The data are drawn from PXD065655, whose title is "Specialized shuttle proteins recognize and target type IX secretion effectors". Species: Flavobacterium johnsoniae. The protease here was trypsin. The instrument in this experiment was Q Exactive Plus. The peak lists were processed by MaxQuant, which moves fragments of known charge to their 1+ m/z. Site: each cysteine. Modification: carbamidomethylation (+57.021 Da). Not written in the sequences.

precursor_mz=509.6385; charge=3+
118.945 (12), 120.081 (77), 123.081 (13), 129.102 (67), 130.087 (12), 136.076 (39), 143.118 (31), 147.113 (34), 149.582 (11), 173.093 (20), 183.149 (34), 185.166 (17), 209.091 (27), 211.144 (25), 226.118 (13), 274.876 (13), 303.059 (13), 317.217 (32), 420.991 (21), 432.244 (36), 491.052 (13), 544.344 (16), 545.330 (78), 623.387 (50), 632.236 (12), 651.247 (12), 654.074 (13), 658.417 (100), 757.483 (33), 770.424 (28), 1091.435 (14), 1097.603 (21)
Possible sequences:
1. NKPILGM[+15.9949]VIIN[+0.9840]GLK (99%)
Modified residues: oxidation on M7 and deamidation on N11; Calculated monoisotopic mass: 1525.8902 Da; Mass error: +2.3 ppm; Intensity explained: 58%; Cleavages seen: 7 of 13; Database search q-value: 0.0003; Residues the ladder does not order: N1-G6, G12-L13
Fragment matches:
118.945 12 none
120.081 77 none
123.081 13 none
129.102 67 y1-H2O
130.087 12 y1-NH3
136.076 39 none
143.118 31 none
147.113 34 y1
149.582 11 none
173.093 20 none
183.149 34 internal PI-CO
185.166 17 none
209.091 27 none
211.144 25 internal PI
226.118 13 b2-NH3
274.876 13 none
303.059 13 none
317.217 32 y3
420.991 21 none
432.244 36 y4
491.052 13 none
544.344 16 none
545.330 78 y5
623.387 50 b6
632.236 12 none
651.247 12 none
654.074 13 none
658.417 100 y6
757.483 33 y7
770.424 28 b7
1091.435 14 none
1097.603 21 none